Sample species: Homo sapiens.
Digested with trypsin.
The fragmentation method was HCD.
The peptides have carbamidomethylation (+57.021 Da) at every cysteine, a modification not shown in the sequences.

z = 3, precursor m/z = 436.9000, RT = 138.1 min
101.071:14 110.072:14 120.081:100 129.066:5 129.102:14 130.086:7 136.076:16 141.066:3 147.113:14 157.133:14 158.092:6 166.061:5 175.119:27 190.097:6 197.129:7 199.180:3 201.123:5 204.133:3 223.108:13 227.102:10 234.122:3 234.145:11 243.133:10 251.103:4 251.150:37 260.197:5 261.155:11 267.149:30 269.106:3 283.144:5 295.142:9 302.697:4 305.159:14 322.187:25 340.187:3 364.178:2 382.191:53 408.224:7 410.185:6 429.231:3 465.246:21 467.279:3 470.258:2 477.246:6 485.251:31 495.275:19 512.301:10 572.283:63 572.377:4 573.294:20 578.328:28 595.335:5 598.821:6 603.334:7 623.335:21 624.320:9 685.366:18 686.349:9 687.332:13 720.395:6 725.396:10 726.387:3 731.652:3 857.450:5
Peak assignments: 175.119: y1 +R; 322.187: y2 +F; 485.251: y3 +Y; 572.283: y4 +S; 685.366: y5 +I; 251.150: b2 +LH; 382.191: b3 +M; 495.275: b4 +L; 623.335: b5 +Q; 158.092: y1-NH3; 305.159: y2-NH3; 364.178: b3-H2O; 467.279: a4; 595.335: a5; 201.123: int. IS; 223.108: int. SY-CO; 251.103: int. SY; 269.106: int. HM; 101.071: imm. Q; 110.072: imm. H; 120.081: imm. F; 136.076: imm. Y
Assignment: LHMLQISYFR picked at isotope +1
Confidence in the match: 0.80
Other possibilities: LHMLQ(deam)ISYFR, 0.10
Organism: Homo sapiens
Measured neutral mass: 1307.678 Da (M+1 peak)